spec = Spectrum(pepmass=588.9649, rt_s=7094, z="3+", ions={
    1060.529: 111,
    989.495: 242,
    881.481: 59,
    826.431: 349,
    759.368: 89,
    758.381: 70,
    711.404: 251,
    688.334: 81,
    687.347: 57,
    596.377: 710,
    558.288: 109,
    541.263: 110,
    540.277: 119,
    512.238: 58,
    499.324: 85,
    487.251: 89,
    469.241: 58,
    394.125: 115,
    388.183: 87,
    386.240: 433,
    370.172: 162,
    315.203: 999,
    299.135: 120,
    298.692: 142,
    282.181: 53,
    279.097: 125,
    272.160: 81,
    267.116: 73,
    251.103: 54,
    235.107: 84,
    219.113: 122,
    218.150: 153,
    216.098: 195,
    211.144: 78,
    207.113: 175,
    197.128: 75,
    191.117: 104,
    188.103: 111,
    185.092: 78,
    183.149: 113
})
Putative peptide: NTTAVAFAYDDPIAPAK
Confidence: 99%
Other possibilities: none found
PTMs: none | Theoretical neutral mass: 1763.8730 Da | Intensity explained: 95% | Protein: Large ribosomal subunit protein uL10 (rplJ, Q8KG17) | Position in protein: 78-94 | Organism: Chlorobaculum tepidum | Observed mass: 1763.873 Da
Fragment ions:
218.150 y_2
315.203 y_3
386.240 y_4
499.324 y_5
596.377 y_6
298.692 y_6++
711.404 y_7
826.431 y_8
989.495 y_9
1060.529 y_10
216.098 b_2
388.183 b_4
487.251 b_5
558.288 b_6
299.135 b_3-H2O
370.172 b_4-H2O
469.241 b_5-H2O
540.277 b_6-H2O
541.263 b_6-NH3
687.347 b_7-H2O
688.334 b_7-NH3
758.381 b_8-H2O
759.368 b_8-NH3
188.103 a_2
183.149 PI-CO internal
191.117 AF-CO internal
207.113 AY-CO internal
211.144 PI internal
219.113 AF internal
235.107 AY internal
251.103 YD-CO internal
272.160 TAV internal
279.097 YD internal
282.181 PIA internal
394.125 YDD internal

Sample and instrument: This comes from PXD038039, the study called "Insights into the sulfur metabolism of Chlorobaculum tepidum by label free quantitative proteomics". The sample comes from Chlorobaculum tepidum TLS. Experimental condition: material: whole cell lysate; time: 20 hours post incubation. Cleaved with trypsin. Fragment ions were generated by HCD.